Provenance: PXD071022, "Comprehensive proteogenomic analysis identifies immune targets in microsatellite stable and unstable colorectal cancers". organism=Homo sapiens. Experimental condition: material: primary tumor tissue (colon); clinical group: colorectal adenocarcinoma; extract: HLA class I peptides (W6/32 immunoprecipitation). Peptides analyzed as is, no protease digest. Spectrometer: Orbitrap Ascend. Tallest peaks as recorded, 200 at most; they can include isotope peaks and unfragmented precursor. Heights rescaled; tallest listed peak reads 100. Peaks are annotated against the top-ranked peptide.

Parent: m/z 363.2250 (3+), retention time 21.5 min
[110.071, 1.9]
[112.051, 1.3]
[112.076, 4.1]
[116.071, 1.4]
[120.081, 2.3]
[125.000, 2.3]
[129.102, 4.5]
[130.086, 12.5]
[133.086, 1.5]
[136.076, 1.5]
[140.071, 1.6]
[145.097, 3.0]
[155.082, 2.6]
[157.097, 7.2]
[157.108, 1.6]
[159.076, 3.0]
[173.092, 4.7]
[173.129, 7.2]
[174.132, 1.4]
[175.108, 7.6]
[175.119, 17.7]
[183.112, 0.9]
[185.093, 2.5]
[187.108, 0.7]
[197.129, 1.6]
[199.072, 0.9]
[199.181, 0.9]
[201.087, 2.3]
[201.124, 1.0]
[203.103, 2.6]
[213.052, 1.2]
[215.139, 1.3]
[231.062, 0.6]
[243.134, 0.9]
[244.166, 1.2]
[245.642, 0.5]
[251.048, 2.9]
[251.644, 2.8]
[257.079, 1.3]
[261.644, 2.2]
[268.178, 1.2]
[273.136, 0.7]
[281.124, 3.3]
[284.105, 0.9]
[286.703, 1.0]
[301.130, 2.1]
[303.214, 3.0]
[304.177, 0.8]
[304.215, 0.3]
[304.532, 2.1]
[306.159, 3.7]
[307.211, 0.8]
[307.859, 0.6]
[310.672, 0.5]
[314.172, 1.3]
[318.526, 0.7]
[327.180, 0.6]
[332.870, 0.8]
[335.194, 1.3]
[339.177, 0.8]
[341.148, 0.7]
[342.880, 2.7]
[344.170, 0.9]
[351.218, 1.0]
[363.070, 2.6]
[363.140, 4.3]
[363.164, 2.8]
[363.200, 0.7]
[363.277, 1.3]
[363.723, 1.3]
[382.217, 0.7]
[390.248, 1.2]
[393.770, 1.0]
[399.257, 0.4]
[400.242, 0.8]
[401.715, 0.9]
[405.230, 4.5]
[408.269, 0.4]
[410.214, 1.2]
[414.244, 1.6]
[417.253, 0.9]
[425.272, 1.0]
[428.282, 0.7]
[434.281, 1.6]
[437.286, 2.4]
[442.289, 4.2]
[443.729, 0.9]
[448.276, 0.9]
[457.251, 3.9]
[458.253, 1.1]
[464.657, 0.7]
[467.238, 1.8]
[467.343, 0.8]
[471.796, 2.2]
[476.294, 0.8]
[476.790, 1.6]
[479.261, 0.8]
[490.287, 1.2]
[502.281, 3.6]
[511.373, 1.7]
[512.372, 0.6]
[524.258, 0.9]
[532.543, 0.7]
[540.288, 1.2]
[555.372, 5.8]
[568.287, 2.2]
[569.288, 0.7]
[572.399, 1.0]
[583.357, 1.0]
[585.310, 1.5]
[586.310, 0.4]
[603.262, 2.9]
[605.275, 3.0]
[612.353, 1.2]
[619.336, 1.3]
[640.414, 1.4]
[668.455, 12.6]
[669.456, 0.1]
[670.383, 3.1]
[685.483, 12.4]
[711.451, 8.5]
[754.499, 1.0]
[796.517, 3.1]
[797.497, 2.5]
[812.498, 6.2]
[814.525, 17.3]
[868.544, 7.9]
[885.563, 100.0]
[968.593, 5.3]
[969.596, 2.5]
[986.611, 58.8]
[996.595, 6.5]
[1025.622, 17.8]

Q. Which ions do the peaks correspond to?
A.
y(7) 885.56
y(8) 986.61
y(1) 175.12
y(6) 814.53
y(5)-NH3 668.46
y(5) 685.48
y(7)-NH3 868.54
a(2) 175.11
y(4)-NH3 555.37
y(8)-H2O 968.59
TA internal 173.09
y(3)-NH3 442.29
y(6)-H2O 796.52
TA-CO internal 145.10
y(2) 303.21
TA-H2O internal 155.08
b(2) 203.10
y(8)-H2O+i 969.60
y(6)-NH3 797.50
b(2)-H2O 185.09
AE internal 201.09
LIRK internal 511.37
y(7)-H2O^2 434.28
y(1)-H2O 157.11
EL-CO internal 215.14
AEL internal 314.17
y(4)^2 286.70
y(4) 572.40
EL internal 243.13
b(8)-H2O^2 448.28
LIRK internal+i 512.37
y(6)-NH3^2 399.26
y(2)+i 304.22
y(5)-NH3+i 669.46

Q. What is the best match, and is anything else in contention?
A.
1) TTAELIRKR 99%